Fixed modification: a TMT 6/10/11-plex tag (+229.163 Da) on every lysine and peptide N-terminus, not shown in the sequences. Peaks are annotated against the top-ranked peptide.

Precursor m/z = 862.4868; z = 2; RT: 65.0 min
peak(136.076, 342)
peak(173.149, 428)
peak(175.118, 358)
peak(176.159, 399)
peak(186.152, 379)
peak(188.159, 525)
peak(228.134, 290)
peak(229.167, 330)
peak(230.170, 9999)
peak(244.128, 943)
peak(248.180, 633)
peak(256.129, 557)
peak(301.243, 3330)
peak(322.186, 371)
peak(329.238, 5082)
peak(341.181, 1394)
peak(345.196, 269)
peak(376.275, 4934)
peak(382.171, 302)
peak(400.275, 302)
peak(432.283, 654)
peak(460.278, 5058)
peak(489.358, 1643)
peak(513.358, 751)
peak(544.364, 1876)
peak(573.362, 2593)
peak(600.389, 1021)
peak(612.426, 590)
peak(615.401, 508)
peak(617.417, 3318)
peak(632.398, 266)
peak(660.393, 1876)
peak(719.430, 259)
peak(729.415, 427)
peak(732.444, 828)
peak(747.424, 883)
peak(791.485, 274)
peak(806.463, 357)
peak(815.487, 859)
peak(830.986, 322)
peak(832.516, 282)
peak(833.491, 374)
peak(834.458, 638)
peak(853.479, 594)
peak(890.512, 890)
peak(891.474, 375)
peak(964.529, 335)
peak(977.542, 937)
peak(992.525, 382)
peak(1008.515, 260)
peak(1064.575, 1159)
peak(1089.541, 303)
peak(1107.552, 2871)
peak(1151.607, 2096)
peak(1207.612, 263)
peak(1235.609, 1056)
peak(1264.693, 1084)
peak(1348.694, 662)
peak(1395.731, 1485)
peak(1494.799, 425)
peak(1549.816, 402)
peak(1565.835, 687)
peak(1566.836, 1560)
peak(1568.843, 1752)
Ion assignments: y1 (376.275), y2 (489.358), y3 (617.417), y4 (732.444), y5 (833.491), y6 (890.512), y7 (977.542), y8 (1064.575), y9 (1151.607), y10 (1264.693), y11 (1395.731), b1 (329.238), b2 (460.278), b3 (573.362), b4 (660.393), b5 (747.424), b6 (834.458), b7 (891.474), b8 (992.525), b9 (1107.552), b10 (1235.609), b11 (1348.694), y3-NH3 (600.389), y5-H2O (815.487), b5-H2O (729.415), b9-H2O (1089.541), a1 (301.243), a2 (432.283), a4 (632.398), a5 (719.430), a6 (806.463), a8 (964.529), a10 (1207.612), p-H2O²⁺ (853.479), intact tag (230.170)
Hits: {"VMLSSSGTDQLK": "99%"}
Modifications: only the fixed ones
Formula: C68[13C]8H132N16[15N]2O24S
Source protein: Uncharacterized protein, isoform D (Dmel\CG18304, M9PCE3)
Organism: Drosophila melanogaster
Observed mass: 1722.959 Da
Order taken from the database: none

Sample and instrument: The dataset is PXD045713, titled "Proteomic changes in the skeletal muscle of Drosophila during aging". The origin of the sample is Drosophila melanogaster. Proteolysis: trypsin. Instrument: Orbitrap Fusion; fragmentation: HCD.